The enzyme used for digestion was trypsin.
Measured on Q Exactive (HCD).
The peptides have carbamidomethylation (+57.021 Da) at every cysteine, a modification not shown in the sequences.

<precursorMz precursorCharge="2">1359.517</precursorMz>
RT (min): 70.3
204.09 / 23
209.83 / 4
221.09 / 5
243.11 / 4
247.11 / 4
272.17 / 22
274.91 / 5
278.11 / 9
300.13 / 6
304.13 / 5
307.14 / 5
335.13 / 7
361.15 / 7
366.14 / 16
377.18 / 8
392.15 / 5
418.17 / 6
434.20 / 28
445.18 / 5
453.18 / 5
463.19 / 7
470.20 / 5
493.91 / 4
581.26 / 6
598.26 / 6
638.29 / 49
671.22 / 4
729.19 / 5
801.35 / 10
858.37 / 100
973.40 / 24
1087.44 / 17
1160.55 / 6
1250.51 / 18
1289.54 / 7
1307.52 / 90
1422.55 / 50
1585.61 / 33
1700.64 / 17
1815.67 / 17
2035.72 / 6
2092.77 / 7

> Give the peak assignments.
377.18 -> y3 +SDR; 434.20 -> y4 +G; 638.29 -> y6 +GF; 801.35 -> y7 +Y; 858.37 -> y8 +G; 973.40 -> y9 +D; 1087.44 -> y10 +N; 1250.51 -> y11 +Y; 1307.52 -> y12 +G; 1422.55 -> y13 +N[Deamidated]; 1585.61 -> y14 +Y; 1700.64 -> y15 +D; 1815.67 -> y16 +D; 2092.77 -> y19 +GGY; 463.19 -> b6; 445.18 -> b6-H2O; 221.09 -> internal-YG; 278.11 -> internal-YN; 335.13 -> internal-GYN

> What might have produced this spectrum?
GAYGGGYGGYDDYN[Deamidated]GYNDGYGFGSDR
Reliability: 99%
Also possible: none

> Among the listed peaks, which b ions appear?
b6.